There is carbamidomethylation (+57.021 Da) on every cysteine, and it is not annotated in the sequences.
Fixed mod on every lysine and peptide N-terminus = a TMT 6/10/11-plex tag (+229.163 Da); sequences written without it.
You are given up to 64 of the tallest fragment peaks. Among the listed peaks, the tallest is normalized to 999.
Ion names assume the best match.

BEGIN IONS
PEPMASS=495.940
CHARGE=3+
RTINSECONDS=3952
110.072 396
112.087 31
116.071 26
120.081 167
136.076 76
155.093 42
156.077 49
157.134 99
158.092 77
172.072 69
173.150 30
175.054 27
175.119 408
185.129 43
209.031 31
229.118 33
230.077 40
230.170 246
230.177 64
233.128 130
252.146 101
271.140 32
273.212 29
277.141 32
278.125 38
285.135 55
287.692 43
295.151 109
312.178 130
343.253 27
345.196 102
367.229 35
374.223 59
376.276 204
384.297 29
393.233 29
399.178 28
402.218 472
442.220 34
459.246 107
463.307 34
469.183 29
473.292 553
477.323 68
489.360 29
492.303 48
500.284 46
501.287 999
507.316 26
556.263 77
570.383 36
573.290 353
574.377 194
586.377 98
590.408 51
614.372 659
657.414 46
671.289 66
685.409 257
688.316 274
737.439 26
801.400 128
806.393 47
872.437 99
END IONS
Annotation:
y_1 175.119
y_2 312.178
y_3 459.246
y_4 573.290
y_5 688.316
y_6 801.400
y_7 872.437
b_1 345.196
b_2 402.218
b_3 501.287
b_4 614.372
b_5 685.409
y_1-NH3 158.092
y_2-NH3 295.151
y_3-NH3 442.220
y_4-NH3 556.263
y_5-NH3 671.289
a_2 374.223
a_3 473.292
a_4 586.377
a_5 657.414
internal LA-CO 157.134
internal LA 185.129
internal LD 229.118
internal DN 230.077
internal FH 285.135
internal NFH 399.178
H immonium 110.072
R-NH3 immonium 112.087
F immonium 120.081
cleaved tag 230.170
Possible sequences:
- DGVLALDNFHR, very strong, 99%
PTMs: only the fixed ones
Theoretical neutral mass: 1484.7939 Da
Protein match: Protein unc-13 homolog D (UNC13D, Q70J99)
Location: 577-587
Taxon: Homo sapiens
Order not shown by the fragments: none

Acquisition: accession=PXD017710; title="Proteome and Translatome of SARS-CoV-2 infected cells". Organism(s): Homo sapiens. Human cells were infected with SARS-CoV-2 and their proteome and translatome were profiled at 2, 6, 10 and 24 hours after infection. Samples were multiplexed with TMT labelling, with a bridge channel of control sample, and the pooled multiplex was fractionated by high-pH reversed-phase chromatography. Sample conditions: run type: fraction series; material: cells; fraction: 4. The digestion used trypsin. Data were collected with HCD fragmentation on Q Exactive HF.